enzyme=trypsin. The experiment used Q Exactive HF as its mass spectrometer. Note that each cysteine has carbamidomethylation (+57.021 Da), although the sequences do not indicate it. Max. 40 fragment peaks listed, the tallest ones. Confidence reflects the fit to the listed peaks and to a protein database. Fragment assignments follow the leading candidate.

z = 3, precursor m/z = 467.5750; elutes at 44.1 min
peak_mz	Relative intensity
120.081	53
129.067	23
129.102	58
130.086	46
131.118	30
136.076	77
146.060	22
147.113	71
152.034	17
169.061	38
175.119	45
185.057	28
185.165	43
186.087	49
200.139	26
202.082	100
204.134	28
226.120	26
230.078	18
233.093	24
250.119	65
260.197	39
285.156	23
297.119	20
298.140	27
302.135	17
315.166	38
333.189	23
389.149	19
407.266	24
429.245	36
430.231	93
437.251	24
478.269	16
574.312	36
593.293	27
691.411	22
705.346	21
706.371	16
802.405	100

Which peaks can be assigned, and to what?
175.119 -> y1 +R | 437.251 -> y3 +YV | 574.312 -> y4 +H | 705.346 -> y5 +M | 802.405 -> y6 +P | 186.087 -> b2 +GQ | 169.061 -> b2-NH3 | 315.166 -> internal-SNL | 136.076 -> immonium Y

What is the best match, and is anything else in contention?
1) GQSNLVPMHYVR, 99%

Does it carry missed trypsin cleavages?
No missed sites.